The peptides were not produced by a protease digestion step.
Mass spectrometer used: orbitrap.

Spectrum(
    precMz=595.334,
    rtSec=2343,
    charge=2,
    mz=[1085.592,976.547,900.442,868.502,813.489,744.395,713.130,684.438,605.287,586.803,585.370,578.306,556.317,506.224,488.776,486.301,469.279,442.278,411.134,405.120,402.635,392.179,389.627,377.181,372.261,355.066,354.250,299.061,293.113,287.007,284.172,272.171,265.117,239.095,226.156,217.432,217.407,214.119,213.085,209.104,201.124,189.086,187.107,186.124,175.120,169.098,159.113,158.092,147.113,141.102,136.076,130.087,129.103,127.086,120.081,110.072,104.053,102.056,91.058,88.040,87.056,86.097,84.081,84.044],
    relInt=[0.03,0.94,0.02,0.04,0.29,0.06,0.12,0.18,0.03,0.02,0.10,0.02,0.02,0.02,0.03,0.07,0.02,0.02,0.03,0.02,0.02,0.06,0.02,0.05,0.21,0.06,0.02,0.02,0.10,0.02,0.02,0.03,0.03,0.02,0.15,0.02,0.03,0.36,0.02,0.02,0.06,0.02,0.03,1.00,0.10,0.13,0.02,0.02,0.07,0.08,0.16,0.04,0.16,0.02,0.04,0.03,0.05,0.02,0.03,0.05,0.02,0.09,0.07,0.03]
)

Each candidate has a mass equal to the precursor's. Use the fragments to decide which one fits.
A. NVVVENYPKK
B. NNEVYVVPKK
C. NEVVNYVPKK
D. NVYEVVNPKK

(D)
Matched b and y ions stand at 5 for A, 2 for B, 2 for C and 12 for D.

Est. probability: 99%
Peaks accounted for: y1 147.113, y3 372.261, y4 486.301, y5 585.370, y6 684.438, y7 813.489, y8 976.547, y8^2 488.776, b2 214.119, b3 377.181, b4 506.224, b5 605.287, y1-H2O 129.103, y1-NH3 130.087, y3-H2O 354.250, y4-NH3 469.279, a1 87.056, a2 186.124, internal PK 226.156, internal YE-CO 265.117, internal YE 293.113, internal VYE 392.179, imm E-H2O 84.044, imm K-NH3 84.081, imm E 102.056, imm Y 136.076